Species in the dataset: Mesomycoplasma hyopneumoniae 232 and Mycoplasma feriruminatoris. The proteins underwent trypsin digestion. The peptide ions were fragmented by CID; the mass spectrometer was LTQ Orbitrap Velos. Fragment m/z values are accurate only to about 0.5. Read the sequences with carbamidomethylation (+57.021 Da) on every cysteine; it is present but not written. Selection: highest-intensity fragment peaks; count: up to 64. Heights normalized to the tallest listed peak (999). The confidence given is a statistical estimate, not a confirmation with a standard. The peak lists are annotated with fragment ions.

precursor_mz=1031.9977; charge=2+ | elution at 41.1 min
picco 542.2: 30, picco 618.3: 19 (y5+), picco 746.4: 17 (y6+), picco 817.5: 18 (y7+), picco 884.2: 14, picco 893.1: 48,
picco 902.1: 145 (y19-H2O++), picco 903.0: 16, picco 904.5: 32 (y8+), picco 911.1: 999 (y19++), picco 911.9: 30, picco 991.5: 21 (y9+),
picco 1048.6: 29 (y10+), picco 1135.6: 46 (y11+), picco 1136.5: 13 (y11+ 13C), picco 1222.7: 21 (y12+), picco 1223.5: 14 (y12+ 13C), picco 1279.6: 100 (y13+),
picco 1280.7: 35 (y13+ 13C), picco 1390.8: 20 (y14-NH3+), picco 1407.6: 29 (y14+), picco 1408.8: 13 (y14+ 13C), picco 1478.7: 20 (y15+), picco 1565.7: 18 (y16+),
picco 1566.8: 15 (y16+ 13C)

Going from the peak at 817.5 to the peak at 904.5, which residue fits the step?
A residue mass of 87.0, that of serine (S), matches the observed gap of 87.0.

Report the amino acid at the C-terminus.
That is lysine (K).

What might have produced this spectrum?
ELPGTSAQGSSGSSAQTEQIK, 0.99

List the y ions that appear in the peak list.
y5, y6, y7, y8, y9, y10, y11, y12, y13, y14, y15, y16 and y19.